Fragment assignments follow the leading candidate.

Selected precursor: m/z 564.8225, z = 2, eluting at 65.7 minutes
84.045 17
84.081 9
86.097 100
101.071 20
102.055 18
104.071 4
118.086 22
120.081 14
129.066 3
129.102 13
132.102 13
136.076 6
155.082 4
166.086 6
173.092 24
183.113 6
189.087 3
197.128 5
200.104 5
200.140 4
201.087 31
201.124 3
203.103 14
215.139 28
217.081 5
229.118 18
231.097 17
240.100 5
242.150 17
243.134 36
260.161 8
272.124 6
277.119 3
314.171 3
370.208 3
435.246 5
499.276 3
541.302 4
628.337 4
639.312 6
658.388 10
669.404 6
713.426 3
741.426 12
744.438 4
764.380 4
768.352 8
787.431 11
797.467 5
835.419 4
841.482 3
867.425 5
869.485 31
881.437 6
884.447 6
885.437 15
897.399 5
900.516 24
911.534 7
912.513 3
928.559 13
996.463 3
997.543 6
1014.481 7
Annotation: 132.102 (y1 +L), 260.161 (y2 +Q), 744.438 (y6), 928.559 (y8 +AL), 201.087 (b2 +AE), 272.124 (b3 +A), 628.337 (b6 +LRS), 741.426 (b7 +L), 869.485 (b8 +Q), 435.246 (b8++), 997.543 (b9 +Q), 499.276 (b9++), 242.150 (y2-H2O), 243.134 (y2-NH3), 370.208 (y3-H2O), 911.534 (y8-NH3), 173.092 (a2), 183.113 (int SL-H2O), 201.124 (int SL), 84.045 (imm. E-H2O), 86.097 (imm. L/I), 101.071 (imm. Q), 102.055 (imm. E)
Putative peptide: AEALRSLQQL (prob. 0.99)
Mods: none | Calculated mass: 1127.6299 Da | Error: +0.5 ppm | Intensity explained: 54% | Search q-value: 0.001 | Protein match: Protein ZNRD2 (ZNRD2, O60232) | Organism: Homo sapiens | Order not shown by the fragments: A1-E2, R5-S6
Apparently also in the isolation window: IEAKFYEEV (2+, m/z 564.29): 118.086 (y1), 314.171 (b3), 881.437 (b7), 885.437 (y7), 1014.481 (y8)

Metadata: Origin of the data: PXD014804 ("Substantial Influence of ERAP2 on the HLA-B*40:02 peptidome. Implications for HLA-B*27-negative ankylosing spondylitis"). The sample material stems from Homo sapiens. Sample details: strain: HMy2.C1R transfected with HLA-B*40:02; material: B lymphoblastoid cells; extract: HLA class I-bound peptides (W6/32 immunoaffinity, acid elution). These are peptides measured without any protease digest. The measurements used Q Exactive as the mass spectrometer and HCD for fragmentation.